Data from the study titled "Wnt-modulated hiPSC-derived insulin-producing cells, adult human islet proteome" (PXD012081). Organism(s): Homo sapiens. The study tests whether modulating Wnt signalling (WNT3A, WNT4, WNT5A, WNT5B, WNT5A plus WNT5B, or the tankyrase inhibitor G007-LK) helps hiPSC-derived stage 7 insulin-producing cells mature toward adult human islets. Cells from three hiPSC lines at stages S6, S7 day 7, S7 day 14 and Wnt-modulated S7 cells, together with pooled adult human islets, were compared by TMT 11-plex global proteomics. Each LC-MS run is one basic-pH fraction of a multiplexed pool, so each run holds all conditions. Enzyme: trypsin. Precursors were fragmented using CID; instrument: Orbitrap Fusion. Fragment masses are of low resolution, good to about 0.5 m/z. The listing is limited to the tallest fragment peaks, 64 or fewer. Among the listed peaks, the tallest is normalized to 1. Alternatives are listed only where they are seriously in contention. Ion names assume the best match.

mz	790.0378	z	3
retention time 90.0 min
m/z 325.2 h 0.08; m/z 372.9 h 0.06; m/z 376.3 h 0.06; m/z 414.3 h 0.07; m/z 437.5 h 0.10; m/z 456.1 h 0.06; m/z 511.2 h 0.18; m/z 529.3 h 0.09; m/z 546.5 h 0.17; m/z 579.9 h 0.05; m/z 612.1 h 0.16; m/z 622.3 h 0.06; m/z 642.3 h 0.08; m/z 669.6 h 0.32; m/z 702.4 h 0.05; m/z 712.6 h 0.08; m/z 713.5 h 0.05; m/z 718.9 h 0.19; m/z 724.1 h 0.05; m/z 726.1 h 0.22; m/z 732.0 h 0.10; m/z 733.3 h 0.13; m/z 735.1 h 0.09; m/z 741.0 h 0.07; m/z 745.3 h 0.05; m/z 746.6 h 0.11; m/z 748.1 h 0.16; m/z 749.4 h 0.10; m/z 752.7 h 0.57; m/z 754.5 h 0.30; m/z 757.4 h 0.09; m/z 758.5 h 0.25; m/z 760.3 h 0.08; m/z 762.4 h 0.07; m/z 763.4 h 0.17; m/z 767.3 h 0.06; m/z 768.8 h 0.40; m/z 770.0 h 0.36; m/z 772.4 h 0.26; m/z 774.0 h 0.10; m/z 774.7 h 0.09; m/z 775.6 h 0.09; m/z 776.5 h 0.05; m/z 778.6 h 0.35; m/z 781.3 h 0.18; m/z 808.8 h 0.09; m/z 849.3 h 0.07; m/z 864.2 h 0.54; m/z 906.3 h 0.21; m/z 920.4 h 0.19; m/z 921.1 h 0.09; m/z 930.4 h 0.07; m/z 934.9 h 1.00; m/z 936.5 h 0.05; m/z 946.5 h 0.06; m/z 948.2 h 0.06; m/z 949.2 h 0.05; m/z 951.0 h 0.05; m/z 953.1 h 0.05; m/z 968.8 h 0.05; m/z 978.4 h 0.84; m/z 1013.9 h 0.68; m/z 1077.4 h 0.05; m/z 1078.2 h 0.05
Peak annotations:
- 376.3: y1 +K[+229.1629]
- 372.9: y4^2 +PDR
- 437.5: y5^2 +E
- 546.5: y7^2 +AM[+15.9949]
- 612.1: y8^2 +M
- 669.6: y9^2 +D
- 726.1: y10^2 +L
- 864.2: y12^2 +M[+15.9949]E
- 920.4: y13^2 +L
- 978.4: y14^2 +D
- 1013.9: y15^2 +A
- 1077.4: y16^2 +Q
- 718.9: y16^3
- 752.7: y17^3 +T
- 414.3: b4
- 529.3: b5 +D
- 642.3: b6 +L
- 325.2: b3-H2O
- 772.4: b7-NH3
- 511.2: b5-H2O or y6^2
Best match: [+42.0106]-ATQADLM[+15.9949]ELDMAM[+15.9949]EPDRK[+229.1629] (prob. 90%) / [+42.0106]-ATQADLM[+15.9949]ELDM[+15.9949]AMEPDRK[+229.1629] (prob. 5%)
Same sequence; the site is what is uncertain.
Molecular formula: C94[13C]4H163N24[15N]O36S3
Cleavages seen: 13 of 17
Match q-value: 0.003
Organism: Homo sapiens
Precursor neutral mass: 2367.092 Da
Order not fixed by the main ion series: M7-E8, A12-M13, P15-R17